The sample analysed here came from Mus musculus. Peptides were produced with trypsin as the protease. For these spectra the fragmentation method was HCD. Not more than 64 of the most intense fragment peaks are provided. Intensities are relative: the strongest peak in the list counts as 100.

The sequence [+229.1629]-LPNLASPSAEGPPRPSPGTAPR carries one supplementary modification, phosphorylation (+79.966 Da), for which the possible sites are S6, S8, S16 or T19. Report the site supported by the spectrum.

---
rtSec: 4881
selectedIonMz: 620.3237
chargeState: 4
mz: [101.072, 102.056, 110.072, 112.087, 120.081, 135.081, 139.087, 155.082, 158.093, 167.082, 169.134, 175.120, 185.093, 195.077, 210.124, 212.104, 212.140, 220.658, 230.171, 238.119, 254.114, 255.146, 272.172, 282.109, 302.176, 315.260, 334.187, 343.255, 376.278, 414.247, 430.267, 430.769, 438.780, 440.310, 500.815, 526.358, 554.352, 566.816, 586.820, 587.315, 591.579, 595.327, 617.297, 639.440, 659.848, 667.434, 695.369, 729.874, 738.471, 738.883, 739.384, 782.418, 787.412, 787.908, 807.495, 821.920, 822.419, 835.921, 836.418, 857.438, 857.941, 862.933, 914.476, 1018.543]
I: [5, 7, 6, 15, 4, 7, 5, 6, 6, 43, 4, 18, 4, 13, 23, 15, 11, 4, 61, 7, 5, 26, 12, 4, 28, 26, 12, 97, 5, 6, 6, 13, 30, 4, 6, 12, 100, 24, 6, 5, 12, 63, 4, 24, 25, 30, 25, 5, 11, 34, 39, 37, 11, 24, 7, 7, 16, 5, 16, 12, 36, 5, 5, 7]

Site = S6; peptide = [+229.1629]-LPNLAS[+79.9663]PSAEGPPRPSPGTAPR. y(15)++ at 738.883 and y(16)++ at 787.412 can be matched with the modification on S6, but not with it on S8. What is seen for y(12)++ at 595.327, y(15)++ at 738.883 and y(8)+ at 782.418 fits S6 and does not fit S16. Placement on S6 fits y(12)++ at 595.327, y(15)++ at 738.883 and y(8)+ at 782.418; placement on T19 does not.

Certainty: very high
Fragment ions: {"immonium E": 102.056, "immonium R-NH3": 112.087, "internal GP": 155.082, "y(1)-NH3+": 158.093, "internal PS-H2O": 167.082, "y(1)+": 175.120, "internal PS": 185.093, "internal PN": 212.104, "intact tag": 230.171, "y(2)-NH3+": 255.146, "y(2)+": 272.172, "a(1)+": 315.260, "b(1)+": 343.255, "b(2)+": 440.310, "a(3)+": 526.358, "b(3)+": 554.352, "y(11)++": 566.816, "y(12)++": 595.327, "a(4)+": 639.440, "y(13)++": 659.848, "b(4)+": 667.434, "y(14)++": 695.369, "y(15)-H2O++": 729.874, "b(5)+": 738.471, "y(15)++": 738.883, "y(15)++ 13C": 739.384, "y(8)+": 782.418, "y(16)++": 787.412, "b(6)-H3PO4+": 807.495, "y(17)-H3PO4++": 821.920, "y(18)-H3PO4++": 857.438, "y(10)-NH3+": 1018.543}